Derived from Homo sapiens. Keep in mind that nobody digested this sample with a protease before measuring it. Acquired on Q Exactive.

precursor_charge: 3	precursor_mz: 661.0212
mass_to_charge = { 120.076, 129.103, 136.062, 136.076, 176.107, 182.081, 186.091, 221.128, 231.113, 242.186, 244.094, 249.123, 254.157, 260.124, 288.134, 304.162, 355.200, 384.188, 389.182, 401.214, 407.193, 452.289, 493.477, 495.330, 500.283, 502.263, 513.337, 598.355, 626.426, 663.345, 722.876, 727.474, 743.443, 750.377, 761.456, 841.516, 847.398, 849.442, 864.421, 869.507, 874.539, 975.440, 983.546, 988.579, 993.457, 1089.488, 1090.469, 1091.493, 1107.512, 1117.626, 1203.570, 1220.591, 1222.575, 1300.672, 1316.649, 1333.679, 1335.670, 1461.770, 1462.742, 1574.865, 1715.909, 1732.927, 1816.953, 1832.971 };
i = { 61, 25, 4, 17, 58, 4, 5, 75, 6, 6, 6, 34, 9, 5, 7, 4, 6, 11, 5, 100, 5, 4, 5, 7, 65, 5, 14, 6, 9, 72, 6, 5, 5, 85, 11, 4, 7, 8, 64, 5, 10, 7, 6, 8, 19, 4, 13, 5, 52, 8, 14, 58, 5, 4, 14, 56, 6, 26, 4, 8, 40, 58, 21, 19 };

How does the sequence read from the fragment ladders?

Converting the precursor at m/z 661.0212 (3+) to neutral mass gives 1980.042 Da.

y ladder, read from the C-terminal end, beginning with water plus a proton (19.018):
y2 304.162: +285.144 = perhaps E + R, or V + W (order unknown)
y3 401.214: +97.052 = P
y4 500.283: +99.069 = V
y5 663.345: +163.062 = Y
y6 750.377: +87.032 = S
y7 864.421: +114.044 = N
y8 993.457: +129.036 = E
y9 1107.512: +114.055 = N
y10 1220.591: +113.079 = L/I
y11 1333.679: +113.088 = L/I
y12 1461.770: +128.091 = K
y13 1574.865: +113.095 = L/I
y15 1732.927: +158.062 = perhaps A + S, or G + T (order unknown)
Subtracting the last y ion from MH+: 248.12 = perhaps F + T (order unknown)

The b ladder begins at 1.007 (a proton) and is read from the N-terminus:
b2 249.123: +248.116 = perhaps F + T (order unknown)
b4 407.193: +158.070 = perhaps A + S, or G + T (order unknown)
b? 761.456: +354.263 = a gap (residues unknown)
b? 874.539: +113.083 = L/I
b? 988.579: +114.040 = N
b? 1117.626: +129.047 = E

Partial sequence: [gap 248.116][gap 158.070]LKLLNENSYVP[gap 285.144]. Each L may be isoleucine.

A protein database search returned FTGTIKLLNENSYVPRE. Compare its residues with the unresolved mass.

248.116: FT, 248.116 by calculation
158.070: GT, 158.069 by calculation
285.144: RE, 285.144 by calculation
Calculated mass 1980.032 Da; observed 1980.042 Da.

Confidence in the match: confident
Peaks accounted for: 401.214 [y3], 750.377 [y6], 221.128 [a2], 663.345 [y5], 500.283 [y4], 864.421 [y7], 1732.927 [y15], 1220.591 [y10], 1333.679 [y11], 1107.512 [y9], 1715.909 [y15-NH3], 249.123 [b2], 1461.770 [y12], 1816.953 [b16-NH3], 993.457 [y8], 136.076 [immonium Y], 1203.570 [y10-NH3], 1316.649 [y11-NH3], 384.188 [y3-NH3], 761.456 [b7], 874.539 [b8], 1117.626 [b10], 1574.865 [y13], 988.579 [b9], 847.398 [y7-NH3], 288.134 [b3-H2O], 231.113 [b2-H2O], 242.186 [internal-IK], 722.876 [y12-NH3^2], 244.094 [internal-NE], 389.182 [b4-H2O], 743.443 [b7-H2O], 502.263 [b5-H2O], 407.193 [b4], 260.124 [internal-TGT], 1089.488 [y9-H2O], 304.162 [y2]